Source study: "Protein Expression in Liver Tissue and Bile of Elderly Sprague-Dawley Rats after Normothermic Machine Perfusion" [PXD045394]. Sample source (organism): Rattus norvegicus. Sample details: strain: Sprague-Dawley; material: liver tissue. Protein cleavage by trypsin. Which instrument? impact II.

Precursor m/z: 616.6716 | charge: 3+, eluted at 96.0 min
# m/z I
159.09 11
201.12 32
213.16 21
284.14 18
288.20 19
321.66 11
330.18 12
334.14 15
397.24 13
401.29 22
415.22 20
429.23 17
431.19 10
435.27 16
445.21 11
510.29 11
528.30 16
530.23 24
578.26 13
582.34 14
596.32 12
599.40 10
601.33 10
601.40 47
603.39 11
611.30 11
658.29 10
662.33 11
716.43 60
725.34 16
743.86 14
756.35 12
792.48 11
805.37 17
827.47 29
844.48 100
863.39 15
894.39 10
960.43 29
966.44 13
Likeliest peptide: LDSVIEFSIQDSLLIR
Reliability: 0.90
PTMs: none
Molecular formula: C83H138N20O27
Calculated mass: 1847.0040 Da
Intensity explained: 51%
Bonds covered: 7 of 15
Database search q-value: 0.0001
From protein: Adenylate kinase 2, mitochondrial (Ak2, P29410)
Taxon: Rattus norvegicus
Stretches of unproven order: L1-V4, E6-I9, S12-L13, I15-R16
Fragment matches:
y2+ +IR	288.20
y3+ +L	401.29
y5+ +SL	601.40
y6+ +D	716.43
y7+ +Q	844.48
b4+	415.22
b5+ +I	528.30
y7-NH3+	827.47
b5-H2O+	510.29
a2+	201.12
int(VI)	213.16
int(SVIE)	429.23